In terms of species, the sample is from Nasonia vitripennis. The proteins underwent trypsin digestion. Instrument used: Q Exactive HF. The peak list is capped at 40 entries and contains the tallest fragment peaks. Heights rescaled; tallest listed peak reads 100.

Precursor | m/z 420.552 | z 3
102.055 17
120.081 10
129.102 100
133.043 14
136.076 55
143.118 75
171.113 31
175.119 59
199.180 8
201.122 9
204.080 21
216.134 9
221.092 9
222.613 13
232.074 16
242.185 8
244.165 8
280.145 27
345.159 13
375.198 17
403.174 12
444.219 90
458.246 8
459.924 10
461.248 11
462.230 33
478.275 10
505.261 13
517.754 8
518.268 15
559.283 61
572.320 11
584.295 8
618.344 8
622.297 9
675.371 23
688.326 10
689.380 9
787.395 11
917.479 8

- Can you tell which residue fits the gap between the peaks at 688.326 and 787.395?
  The match is valine (V): gap 99.069, residue mass 99.068.

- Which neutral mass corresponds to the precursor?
  M = (m/z − 1.00728) × 3 = 1258.634 Da.

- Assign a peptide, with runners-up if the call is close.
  {"C(cam)AIKVEPSAER": "99%"}

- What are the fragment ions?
  y4-H2O = 444.22; y5 = 559.28; y1 = 175.12; y4 = 462.23; y5++ = 280.15; a2 = 204.08; immonium E = 102.06; y3 = 375.20; b2 = 232.07; a1 = 133.04; b3 = 345.16; y4-H2O++ = 222.61; y7 = 787.40; b5 = 572.32; y6 = 688.33; int(IK) = 242.19; y8++ = 458.25

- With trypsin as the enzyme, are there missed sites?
  Yes: after K4 (1 in all).

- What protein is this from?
  AP complex subunit beta (A0A7M7IQT8), residues 390 to 400 (not unique: other genes encoding it, 1).

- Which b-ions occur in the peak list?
  b2, b3 and b5.